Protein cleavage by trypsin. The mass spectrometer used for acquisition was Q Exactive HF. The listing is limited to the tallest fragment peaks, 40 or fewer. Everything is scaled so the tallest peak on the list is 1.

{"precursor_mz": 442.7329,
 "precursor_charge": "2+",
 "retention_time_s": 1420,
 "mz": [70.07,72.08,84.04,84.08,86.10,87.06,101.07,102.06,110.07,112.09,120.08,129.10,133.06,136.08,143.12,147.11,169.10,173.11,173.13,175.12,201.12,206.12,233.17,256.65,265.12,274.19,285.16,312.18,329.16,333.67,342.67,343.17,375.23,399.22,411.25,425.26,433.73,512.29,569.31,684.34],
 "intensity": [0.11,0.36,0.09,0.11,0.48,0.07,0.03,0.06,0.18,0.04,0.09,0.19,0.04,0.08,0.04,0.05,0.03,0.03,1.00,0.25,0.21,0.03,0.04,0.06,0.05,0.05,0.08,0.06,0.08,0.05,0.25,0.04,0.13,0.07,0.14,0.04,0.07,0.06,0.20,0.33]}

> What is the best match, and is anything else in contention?
SLDGHTVR
Reliability: firm, 99%

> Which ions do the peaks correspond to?
a2 = 173.13; Imm-L/I = 86.10; Imm-V = 72.08; y6 = 684.34; y6(2+) = 342.67; y1 = 175.12; b2 = 201.12; y5 = 569.31; Imm-H = 110.07; y3 = 375.23; y5(2+) = 285.16; prec-18(2+) = 433.73; y7(2+) = 399.22; y4 = 512.29; y4(2+) = 256.65; y6-18(2+) = 333.67; y2 = 274.19; Imm-R-17 = 112.09